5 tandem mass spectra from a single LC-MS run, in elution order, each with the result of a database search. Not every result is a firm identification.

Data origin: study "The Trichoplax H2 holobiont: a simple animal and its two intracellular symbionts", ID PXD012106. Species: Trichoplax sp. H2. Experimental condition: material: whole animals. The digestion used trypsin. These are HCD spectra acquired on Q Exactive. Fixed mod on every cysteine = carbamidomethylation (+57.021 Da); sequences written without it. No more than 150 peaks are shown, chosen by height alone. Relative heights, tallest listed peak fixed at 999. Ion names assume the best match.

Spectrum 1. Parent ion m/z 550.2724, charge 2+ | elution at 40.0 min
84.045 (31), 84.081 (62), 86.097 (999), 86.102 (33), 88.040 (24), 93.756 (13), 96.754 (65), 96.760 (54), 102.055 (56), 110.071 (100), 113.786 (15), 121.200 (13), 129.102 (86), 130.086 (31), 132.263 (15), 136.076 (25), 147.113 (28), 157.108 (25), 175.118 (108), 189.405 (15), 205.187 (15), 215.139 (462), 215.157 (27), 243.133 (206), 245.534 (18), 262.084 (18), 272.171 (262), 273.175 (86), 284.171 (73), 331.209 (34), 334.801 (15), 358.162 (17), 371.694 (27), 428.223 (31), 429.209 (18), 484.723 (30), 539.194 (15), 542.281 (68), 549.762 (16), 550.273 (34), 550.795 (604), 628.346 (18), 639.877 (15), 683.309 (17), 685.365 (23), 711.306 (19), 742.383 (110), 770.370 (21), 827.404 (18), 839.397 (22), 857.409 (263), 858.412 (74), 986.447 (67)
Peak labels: 147.113 is y1 +K, 284.171 is y2 +H, 428.223 is y4 +GS, 628.346 is y6 +SL, 685.365 is y7 +G, 742.383 is y8 +G, 371.694 is y8(2+), 857.409 is y9 +N[+0.9840], 429.209 is y9(2+), 986.447 is y10 +E, 243.133 is b2 +IE, 358.162 is b3 +N[+0.9840], 129.102 is y1-H2O, 130.086 is y1-NH3, 839.397 is y9-H2O, 484.723 is y10-H2O(2+), 215.139 is a2, 550.273 is p(2+), 84.045 is imm. E-H2O, 84.081 is imm. K-NH3, 86.097 is imm. L/I, 102.055 is imm. E, 110.071 is imm. H, 858.412 is y9 M+1
Potential peptides: {"IEN[+0.9840]GGSLGSHK": 0.99}
Chemical formula: C45H74N14O18
Intensity explained: 63%
Observed mass: 1098.530 Da

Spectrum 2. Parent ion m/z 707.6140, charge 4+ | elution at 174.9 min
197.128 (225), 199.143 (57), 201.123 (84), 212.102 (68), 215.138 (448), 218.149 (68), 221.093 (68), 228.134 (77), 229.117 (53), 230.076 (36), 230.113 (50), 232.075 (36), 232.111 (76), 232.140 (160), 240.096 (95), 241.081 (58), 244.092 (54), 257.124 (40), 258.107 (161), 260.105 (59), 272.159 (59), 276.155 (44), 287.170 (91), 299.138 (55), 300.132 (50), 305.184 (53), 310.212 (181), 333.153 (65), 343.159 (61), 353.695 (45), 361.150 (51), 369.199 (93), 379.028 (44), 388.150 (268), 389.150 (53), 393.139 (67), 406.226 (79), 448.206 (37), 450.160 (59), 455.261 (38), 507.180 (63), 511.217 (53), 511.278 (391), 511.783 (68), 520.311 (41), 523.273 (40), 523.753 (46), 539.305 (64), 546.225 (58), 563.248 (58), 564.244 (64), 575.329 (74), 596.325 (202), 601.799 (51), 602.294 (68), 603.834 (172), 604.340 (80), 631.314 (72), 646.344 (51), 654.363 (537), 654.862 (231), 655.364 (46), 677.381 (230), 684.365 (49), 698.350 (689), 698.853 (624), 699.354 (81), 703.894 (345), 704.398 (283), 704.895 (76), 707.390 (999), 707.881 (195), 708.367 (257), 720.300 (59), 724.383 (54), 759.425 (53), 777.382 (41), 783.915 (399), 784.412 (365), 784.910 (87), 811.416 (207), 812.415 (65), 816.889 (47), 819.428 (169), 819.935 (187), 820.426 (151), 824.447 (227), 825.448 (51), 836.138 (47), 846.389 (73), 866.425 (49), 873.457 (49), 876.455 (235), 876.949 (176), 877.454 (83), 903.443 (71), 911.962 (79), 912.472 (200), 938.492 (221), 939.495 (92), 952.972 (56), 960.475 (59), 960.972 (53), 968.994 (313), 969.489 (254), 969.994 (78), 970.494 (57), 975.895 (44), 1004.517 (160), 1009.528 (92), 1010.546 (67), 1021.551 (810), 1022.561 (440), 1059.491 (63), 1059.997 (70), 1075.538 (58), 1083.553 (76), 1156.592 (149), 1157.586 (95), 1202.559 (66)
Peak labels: 232.140 is y2 +GR, 369.199 is y3 +H, 539.305 is y5 +GI, 596.325 is y6 +G, 724.383 is y7 +Q, 811.416 is y8 +S, 1021.551 is y10 +PI, 511.278 is y10(2+), 575.329 is y11(2+) +K, 603.834 is y12(2+) +G, 654.363 is y13(2+) +T, 703.894 is y14(2+) +V, 783.915 is y15(2+) +C, 819.428 is y16(2+) +A, 876.455 is y17(2+) +N, 911.962 is y18(2+) +A, 968.994 is y19(2+) +N, 215.138 is b2 +LT, 777.382 is b7, 1004.517 is b9 +LN, 1075.538 is b10 +A, 903.443 is b17(2+), 960.475 is y19-NH3(2+), 197.128 is b2-H2O, 310.212 is b3-H2O, 201.123 is int(VT), 221.093 is int(GY), 228.134 is int(LN), 229.117 is int(DL), 230.076 is int(ND), 232.075 is int(AC), 232.111 is int(CV-CO), 257.124 is int(ANA), 260.105 is int(CV), 272.159 is int(TLG), 287.170 is int(TGK), 300.132 is int(NAN), 343.159 is int(NDL), 393.139 is int(YND), 450.160 is int(GYND), 511.783 is y10(2+) M+1, 604.340 is y12(2+) M+1, 654.862 is y13(2+) M+1, 655.364 is y13(2+) M+2, 704.398 is y14(2+) M+1, 704.895 is y14(2+) M+2, 784.412 is y15(2+) M+1, 784.910 is y15(2+) M+2, 812.415 is y8 M+1, 819.935 is y16(2+) M+1, 876.949 is y17(2+) M+1, 877.454 is y17(2+) M+2, 912.472 is y18(2+) M+1, 960.972 is y19-NH3(2+) M+1, 969.489 is y19(2+) M+1, 969.994 is y19(2+) M+2, 970.494 is y19(2+) M+3, 1022.561 is y10 M+1
Potential peptides: {"LTLGYNDLNANACVTGKPISQGGIHGR at M+1": 0.99}
Chemical formula: C120H196N38O39S
Intensity explained: 57%
Observed mass: 2826.427 Da (M+1 peak)

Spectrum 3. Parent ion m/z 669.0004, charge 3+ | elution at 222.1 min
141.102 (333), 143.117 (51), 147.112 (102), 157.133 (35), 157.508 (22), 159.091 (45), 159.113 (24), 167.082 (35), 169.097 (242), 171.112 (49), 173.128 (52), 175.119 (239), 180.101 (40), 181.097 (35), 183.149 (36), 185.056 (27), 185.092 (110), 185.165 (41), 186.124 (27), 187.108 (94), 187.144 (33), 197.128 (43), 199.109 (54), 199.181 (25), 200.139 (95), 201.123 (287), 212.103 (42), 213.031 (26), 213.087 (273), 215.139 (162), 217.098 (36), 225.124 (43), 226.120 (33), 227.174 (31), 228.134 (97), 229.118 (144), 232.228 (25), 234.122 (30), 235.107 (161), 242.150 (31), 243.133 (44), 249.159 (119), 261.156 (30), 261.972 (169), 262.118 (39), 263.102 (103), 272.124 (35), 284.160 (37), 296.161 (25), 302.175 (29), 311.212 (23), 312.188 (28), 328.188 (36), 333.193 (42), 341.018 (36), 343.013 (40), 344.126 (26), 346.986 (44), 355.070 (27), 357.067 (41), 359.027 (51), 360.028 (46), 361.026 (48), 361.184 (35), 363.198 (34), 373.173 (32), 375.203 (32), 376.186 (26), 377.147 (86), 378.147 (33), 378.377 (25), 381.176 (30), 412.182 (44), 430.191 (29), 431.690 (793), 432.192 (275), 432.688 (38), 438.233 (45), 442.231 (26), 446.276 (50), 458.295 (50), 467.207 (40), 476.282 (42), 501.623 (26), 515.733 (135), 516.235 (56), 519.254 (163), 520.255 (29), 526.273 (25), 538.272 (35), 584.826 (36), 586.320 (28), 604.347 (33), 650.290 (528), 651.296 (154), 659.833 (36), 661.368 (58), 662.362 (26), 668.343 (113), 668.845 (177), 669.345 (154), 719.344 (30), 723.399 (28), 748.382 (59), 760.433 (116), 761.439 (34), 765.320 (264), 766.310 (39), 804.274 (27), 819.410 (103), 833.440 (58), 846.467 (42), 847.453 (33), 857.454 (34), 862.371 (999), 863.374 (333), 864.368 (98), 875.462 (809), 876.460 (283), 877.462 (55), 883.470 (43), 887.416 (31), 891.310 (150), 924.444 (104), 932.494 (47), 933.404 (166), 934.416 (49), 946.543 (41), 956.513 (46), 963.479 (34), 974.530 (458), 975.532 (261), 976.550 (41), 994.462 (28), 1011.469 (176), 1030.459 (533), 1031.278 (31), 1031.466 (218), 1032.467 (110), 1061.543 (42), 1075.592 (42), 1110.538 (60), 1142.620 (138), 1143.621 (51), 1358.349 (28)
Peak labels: 175.119 is y1 +R, 361.184 is y3 +GE, 181.097 is y3(2+), 519.254 is y5 +GT, 650.290 is y6 +M, 765.320 is y7 +D, 862.371 is y8 +P, 431.690 is y8(2+), 933.404 is y9 +A, 467.207 is y9(2+), 1030.459 is y10 +P, 515.733 is y10(2+), 186.124 is b2 +KG, 333.193 is b3 +F, 446.276 is b4 +L, 604.347 is b6 +GT, 661.368 is b7 +G, 760.433 is b8 +V, 875.462 is b9 +D, 438.233 is b9(2+), 974.530 is b10 +V, 1142.620 is b12 +PA, 169.097 is b2-NH3, 857.454 is b9-H2O, 956.513 is b10-H2O, 143.117 is int(LG-CO), 171.112 is int(LG), 185.092 is int(PD-CO), 197.128 is int(VP), 213.087 is int(PD), 272.124 is int(GVD), 344.126 is int(PDM), 373.173 is int(TGVD), 375.203 is int(GFLG), 381.176 is int(PAPD), 432.192 is y8(2+) M+1, 516.235 is y10(2+) M+1, 520.255 is y5 M+1, 651.296 is y6 M+1, 761.439 is b8 M+1, 863.374 is y8 M+1, 876.460 is b9 M+1, 877.462 is b9 M+2, 934.416 is y9 M+1, 975.532 is b10 M+1, 1031.466 is y10 M+1, 1032.467 is y10 M+2, 1143.621 is b12 M+1
Potential peptides: {"KGFLGTGVDVPAPDMGTGER at M+1": 0.99}
Chemical formula: C86H138N24O29S
Intensity explained: 60%
Observed mass: 2003.979 Da (M+1 peak)

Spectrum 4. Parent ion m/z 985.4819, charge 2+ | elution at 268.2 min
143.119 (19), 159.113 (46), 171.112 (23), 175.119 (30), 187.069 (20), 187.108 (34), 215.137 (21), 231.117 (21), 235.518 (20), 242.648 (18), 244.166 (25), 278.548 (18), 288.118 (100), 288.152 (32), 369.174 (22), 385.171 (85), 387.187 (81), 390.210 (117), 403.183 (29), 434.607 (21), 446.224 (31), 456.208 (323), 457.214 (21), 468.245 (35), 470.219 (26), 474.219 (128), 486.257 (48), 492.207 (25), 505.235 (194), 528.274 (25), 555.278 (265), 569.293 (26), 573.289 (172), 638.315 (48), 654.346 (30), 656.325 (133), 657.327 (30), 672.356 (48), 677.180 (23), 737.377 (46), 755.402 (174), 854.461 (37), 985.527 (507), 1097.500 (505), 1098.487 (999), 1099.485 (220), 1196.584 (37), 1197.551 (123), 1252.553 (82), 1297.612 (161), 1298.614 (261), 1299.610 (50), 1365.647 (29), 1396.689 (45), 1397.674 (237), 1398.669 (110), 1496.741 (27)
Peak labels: 175.119 is y1 +R, 390.210 is y3 +SQ, 505.235 is y4 +D, 1098.487 is y9, 1197.551 is y10 +V, 1298.614 is y11 +T, 1397.674 is y12 +V, 1496.741 is y13 +V, 187.108 is b2 +SV, 288.152 is b3 +T, 403.183 is b4 +D, 474.219 is b5 +A, 573.289 is b6 +V, 672.356 is b7 +V, 385.171 is b4-H2O, 456.208 is b5-H2O, 555.278 is b6-H2O, 654.346 is b7-H2O, 755.402 is b8-H2O, 854.461 is b9-H2O, 159.113 is a2, 446.224 is a5, 143.119 is int(AV-CO), 171.112 is int(AV), 288.118 is int(TDA), 387.187 is int(VTDA), 457.214 is b5-H2O M+1, 1099.485 is y9 M+1, 1299.610 is y11 M+1, 1398.669 is y12 M+1
Potential peptides: {"SVTDAVVTVPAYFN[+0.9840]DSQR": 0.95}
Chemical formula: C86H132N22O31
Intensity explained: 67%
Observed mass: 1968.949 Da

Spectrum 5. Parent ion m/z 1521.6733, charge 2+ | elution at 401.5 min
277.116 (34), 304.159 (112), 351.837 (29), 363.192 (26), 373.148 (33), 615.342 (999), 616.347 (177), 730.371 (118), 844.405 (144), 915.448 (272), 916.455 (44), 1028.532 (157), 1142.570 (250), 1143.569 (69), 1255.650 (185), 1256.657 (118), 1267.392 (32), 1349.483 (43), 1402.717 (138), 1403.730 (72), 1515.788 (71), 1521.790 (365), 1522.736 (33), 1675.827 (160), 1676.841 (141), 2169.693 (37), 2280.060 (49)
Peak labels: 304.159 is y2 +ER, 615.342 is y5 +PTI, 730.371 is y6 +D, 844.405 is y7 +N, 915.448 is y8 +A, 1028.532 is y9 +L, 1142.570 is y10 +N, 1255.650 is y11 +L, 1402.717 is y12 +F, 1515.788 is y13 +L, 1675.827 is y14 +C, 373.148 is b3-H2O, 1349.483 is b12-H2O, 277.116 is int(FE), 616.347 is y5 M+1, 916.455 is y8 M+1, 1143.569 is y10 M+1, 1256.657 is y11 M+1, 1403.730 is y12 M+1, 1676.841 is y14 M+1
Potential peptides: {"QDFEEN[+0.9840]GSMDNVCLFLNLANDPTIER": 0.60, "QDFEENGSMDN[+0.9840]VCLFLNLANDPTIER": 0.25}
Observed mass: 3041.332 Da